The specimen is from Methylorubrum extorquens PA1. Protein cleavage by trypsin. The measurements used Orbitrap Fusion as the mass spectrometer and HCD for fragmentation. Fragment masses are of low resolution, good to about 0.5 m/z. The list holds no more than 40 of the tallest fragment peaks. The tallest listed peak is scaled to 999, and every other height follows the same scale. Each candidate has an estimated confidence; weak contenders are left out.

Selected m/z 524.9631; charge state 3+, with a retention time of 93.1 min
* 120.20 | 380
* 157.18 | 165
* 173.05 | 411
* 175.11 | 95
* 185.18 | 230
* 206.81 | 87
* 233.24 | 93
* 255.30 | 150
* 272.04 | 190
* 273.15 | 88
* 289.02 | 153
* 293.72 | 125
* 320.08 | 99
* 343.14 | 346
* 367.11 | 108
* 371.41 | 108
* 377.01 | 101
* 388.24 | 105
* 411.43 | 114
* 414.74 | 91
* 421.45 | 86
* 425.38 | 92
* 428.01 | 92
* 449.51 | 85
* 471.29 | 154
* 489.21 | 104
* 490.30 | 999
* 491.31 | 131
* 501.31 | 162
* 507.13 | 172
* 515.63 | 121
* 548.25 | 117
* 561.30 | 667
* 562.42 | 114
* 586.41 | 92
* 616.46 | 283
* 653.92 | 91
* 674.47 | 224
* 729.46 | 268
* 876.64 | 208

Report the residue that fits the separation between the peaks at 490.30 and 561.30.
The gap equals 71.00 and corresponds to alanine (A), which has a residue mass of 71.04.

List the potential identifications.
1. LASNSLLEALAFAPR, confident

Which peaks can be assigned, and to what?
y4 490.30; y5 561.30; imm(F) 120.20; y3 343.14; b2 185.18; y6 674.47; y2 or b3 272.04; b10^2+ 507.13; a2 or y1-H2O 157.18; y4 iso1 491.31; y5 iso1 562.42; y1 175.11; b6 586.41; b8^2+ 414.74

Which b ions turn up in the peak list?
b2, b6, b8 and b10.

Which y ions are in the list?
y1, y3, y4, y5 and y6.

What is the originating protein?
L-aspartate oxidase (KEC54_14910, A0AAX3W974), residues 373 to 387 (not unique: other genes encoding it, 1).

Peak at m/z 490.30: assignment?
It is y4 at m/z 490.30: the last 4 residues (FAPR), charge 1+.